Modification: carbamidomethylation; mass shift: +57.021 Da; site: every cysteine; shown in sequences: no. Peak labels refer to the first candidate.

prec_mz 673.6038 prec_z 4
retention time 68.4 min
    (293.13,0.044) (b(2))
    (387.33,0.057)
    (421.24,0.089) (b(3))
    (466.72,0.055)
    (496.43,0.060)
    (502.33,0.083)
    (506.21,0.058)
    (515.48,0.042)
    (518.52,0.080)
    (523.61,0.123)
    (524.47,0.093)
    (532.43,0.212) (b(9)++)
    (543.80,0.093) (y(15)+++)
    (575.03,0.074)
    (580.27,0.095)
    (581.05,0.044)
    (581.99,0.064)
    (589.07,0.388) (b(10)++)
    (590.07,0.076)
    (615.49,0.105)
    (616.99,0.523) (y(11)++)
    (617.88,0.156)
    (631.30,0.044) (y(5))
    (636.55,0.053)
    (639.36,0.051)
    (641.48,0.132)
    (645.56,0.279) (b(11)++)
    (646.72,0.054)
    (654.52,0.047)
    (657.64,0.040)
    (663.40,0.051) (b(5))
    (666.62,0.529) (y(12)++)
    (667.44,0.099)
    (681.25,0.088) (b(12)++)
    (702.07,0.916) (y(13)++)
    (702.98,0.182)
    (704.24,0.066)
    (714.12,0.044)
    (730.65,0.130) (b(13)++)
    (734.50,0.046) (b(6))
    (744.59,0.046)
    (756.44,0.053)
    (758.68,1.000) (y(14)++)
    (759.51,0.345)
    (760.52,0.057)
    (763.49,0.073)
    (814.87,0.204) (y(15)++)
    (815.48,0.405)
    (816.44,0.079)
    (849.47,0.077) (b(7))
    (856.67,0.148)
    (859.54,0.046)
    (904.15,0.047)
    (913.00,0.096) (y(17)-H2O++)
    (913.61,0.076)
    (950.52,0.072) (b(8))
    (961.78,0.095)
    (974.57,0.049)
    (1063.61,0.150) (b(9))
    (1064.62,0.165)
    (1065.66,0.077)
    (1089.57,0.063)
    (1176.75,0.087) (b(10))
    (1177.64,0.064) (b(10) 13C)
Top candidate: YEKLEADTLILAVGQEADTSFLHK
Probability: 99%
PTMs: none; Molecular formula: C121H191N29O40; Mass error: +2.1 ppm; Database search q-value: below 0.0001; Neutral mass: 2690.386 Da; Stretches of unproven order: Y1-E2, L4-E5, G14-T19, S20-K24

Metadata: This one is from Cutibacterium granulosum DSM 20700. Proteins were proteolysed with trypsin. MS/MS on Orbitrap Fusion Lumos, fragmentation by CID. Fragment masses are of low resolution, good to about 0.5 m/z.